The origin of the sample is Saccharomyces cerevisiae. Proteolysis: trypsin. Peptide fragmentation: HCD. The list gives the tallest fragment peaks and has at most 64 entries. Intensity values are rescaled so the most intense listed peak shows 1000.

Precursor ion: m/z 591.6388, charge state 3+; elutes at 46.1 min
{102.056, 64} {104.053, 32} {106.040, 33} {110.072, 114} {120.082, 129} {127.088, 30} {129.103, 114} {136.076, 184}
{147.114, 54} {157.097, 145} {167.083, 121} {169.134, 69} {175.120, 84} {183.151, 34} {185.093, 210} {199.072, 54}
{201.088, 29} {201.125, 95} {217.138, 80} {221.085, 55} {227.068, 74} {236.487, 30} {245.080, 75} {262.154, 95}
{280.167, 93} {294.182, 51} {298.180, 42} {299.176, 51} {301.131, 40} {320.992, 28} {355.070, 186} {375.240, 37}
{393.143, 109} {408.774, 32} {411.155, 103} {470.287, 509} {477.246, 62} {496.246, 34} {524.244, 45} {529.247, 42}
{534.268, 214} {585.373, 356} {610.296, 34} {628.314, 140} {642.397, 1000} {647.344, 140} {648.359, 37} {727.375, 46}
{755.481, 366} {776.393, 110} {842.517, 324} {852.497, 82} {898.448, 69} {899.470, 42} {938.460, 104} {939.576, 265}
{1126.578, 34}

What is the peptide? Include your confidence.
HYDLVVNGVELGGGSTR, very strong

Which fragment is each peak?
534.268 y6
136.076 immonium Y
647.344 y7
628.314 b5
110.072 immonium H
776.393 y8
175.120 y1
898.448 b8
102.056 immonium E
477.246 y5
727.375 b6
529.247 b4
301.131 b2
610.296 b5-H2O
Probably co-isolated: EDPSLGPLISR (2+), giving b2 245.080, y2 262.154, y3 375.240, y5 585.373, y6 642.397, y7 755.481, y8 842.517